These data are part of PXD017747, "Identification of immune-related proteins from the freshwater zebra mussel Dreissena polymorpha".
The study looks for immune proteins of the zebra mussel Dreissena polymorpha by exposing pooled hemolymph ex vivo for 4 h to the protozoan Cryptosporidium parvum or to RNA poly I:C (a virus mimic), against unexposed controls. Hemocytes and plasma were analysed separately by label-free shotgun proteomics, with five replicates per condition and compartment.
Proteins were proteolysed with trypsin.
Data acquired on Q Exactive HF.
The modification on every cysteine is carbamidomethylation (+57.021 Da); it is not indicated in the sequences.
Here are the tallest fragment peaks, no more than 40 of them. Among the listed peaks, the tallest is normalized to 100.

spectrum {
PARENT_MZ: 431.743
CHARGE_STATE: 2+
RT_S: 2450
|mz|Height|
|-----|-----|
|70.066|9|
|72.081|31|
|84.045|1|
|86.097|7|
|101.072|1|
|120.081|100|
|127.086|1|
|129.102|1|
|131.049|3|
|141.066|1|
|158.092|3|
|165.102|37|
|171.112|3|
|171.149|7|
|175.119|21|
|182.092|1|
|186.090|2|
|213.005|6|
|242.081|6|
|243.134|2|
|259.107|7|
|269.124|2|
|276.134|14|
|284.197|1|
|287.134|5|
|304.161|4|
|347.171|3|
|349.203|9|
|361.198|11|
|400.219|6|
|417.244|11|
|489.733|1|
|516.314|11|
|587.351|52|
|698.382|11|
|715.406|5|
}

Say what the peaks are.
* 175.119 = y1 +R
* 304.161 = y2 +E
* 417.244 = y3 +L
* 516.314 = y4 +V
* 587.351 = y5 +A
* 715.406 = y6 +Q
* 276.134 = b2 +FQ
* 347.171 = b3 +A
* 158.092 = y1-NH3
* 287.134 = y2-NH3
* 400.219 = y3-NH3
* 698.382 = y6-NH3
* 349.203 = y6-H2O++
* 259.107 = b2-NH3
* 171.112 = internal AV
* 243.134 = internal LE
* 284.197 = internal AVL
* 72.081 = imm. V
* 84.045 = imm. E-H2O
* 86.097 = imm. L/I
* 101.072 = imm. Q
* 120.081 = imm. F

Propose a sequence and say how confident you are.
FQAVLER [high, 99%]

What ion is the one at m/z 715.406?
m/z 715.406 corresponds to y6, i.e. the last 6 residues (QAVLER), charge 1+.

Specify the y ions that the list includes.
y1, y2, y3, y4, y5 and y6.

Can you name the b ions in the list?
b2 and b3.

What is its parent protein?
Uncharacterized protein (DPMN_031324, A0A9D4RH80), residues 1427 to 1433.